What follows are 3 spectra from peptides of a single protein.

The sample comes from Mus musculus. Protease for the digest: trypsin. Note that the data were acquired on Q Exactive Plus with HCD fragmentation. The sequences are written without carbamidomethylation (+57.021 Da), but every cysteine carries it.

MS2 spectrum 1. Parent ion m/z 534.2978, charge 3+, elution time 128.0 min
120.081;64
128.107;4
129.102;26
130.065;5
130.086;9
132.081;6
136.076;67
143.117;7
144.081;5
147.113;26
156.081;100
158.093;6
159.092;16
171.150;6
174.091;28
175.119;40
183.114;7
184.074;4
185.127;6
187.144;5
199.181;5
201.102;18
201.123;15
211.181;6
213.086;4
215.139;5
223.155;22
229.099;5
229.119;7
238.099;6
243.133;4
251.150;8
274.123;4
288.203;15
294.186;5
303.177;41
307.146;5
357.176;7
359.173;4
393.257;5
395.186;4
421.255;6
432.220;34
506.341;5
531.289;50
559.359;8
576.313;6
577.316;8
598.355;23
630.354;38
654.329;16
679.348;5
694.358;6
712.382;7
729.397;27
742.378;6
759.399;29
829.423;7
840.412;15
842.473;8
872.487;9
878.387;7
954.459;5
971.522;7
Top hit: KILNEMLEVVEQR
P(correct): 99%
Peaks accounted for: 158.093 -> y(1)-NH3, 175.119 -> y(1), 303.177 -> y(2), 357.176 -> LNE internal, 432.220 -> y(3), 531.289 -> y(4), 598.355 -> b(5), 630.354 -> y(5), 729.397 -> b(6), 742.378 -> y(6)-NH3, 759.399 -> y(6), 842.473 -> b(7), 872.487 -> y(7), 971.522 -> b(8)

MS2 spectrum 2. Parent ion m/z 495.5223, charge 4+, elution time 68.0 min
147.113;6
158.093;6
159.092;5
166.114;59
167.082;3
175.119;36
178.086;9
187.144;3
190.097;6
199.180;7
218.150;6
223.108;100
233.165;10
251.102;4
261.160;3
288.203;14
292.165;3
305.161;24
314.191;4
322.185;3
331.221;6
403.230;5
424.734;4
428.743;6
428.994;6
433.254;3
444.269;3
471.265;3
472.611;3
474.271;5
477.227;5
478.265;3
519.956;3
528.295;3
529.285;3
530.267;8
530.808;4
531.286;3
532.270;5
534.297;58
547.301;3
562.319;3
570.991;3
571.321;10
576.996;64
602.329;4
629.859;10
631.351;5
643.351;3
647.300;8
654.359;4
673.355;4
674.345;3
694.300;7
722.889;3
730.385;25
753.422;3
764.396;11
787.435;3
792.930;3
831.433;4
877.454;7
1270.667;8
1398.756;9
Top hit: SYKGERPTLVSTLTDRR
P(correct): 99%
Peaks accounted for: 158.093 -> y(1)-NH3, 166.114 -> y(2) 2+, 175.119 -> y(1), 223.108 -> a(2), 251.102 -> b(2), 292.165 -> YK internal, 314.191 -> y(2)-NH3, 331.221 -> y(2), 424.734 -> y(7) 2+, 471.265 -> KGER internal, 474.271 -> y(8) 2+, 478.265 -> b(13) 3+, 529.285 -> y(4)-H2O, 530.267 -> y(4)-NH3, 530.808 -> y(9) 2+, 534.297 -> y(14) 3+, 547.301 -> y(4), 576.996 -> y(15) 3+, 602.329 -> b(16) 3+, 629.859 -> y(11) 2+, 631.351 -> y(16) 3+, 643.351 -> y(5)-NH3, 831.433 -> y(7)-NH3

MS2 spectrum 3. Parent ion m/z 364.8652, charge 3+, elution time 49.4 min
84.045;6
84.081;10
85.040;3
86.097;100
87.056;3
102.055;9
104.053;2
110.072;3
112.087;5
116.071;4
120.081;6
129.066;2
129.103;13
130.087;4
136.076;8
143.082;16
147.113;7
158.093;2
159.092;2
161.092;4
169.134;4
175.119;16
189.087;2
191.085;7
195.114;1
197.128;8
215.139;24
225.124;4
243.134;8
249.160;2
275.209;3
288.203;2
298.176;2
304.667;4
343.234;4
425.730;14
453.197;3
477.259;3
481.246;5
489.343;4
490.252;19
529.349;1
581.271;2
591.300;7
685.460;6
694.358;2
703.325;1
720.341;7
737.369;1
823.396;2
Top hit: IELENYRR
P(correct): 99%
Peaks accounted for: 84.045 -> imm(E-H2O), 86.097 -> imm(L/I), 87.056 -> imm(N), 102.055 -> imm(E), 112.087 -> imm(R-NH3), 136.076 -> imm(Y), 158.093 -> y(1)-NH3, 175.119 -> y(1), 215.139 -> a(2), 225.124 -> b(2)-H2O, 243.134 -> b(2), 304.667 -> y(4) 2+, 425.730 -> y(6) 2+, 477.259 -> y(3)-NH3, 481.246 -> y(7)-H2O 2+, 490.252 -> y(7) 2+, 591.300 -> y(4)-NH3, 720.341 -> y(5)-NH3, 737.369 -> y(5)

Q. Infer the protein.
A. [F-actin]-monooxygenase MICAL3 (Mical3, Q8CJ19).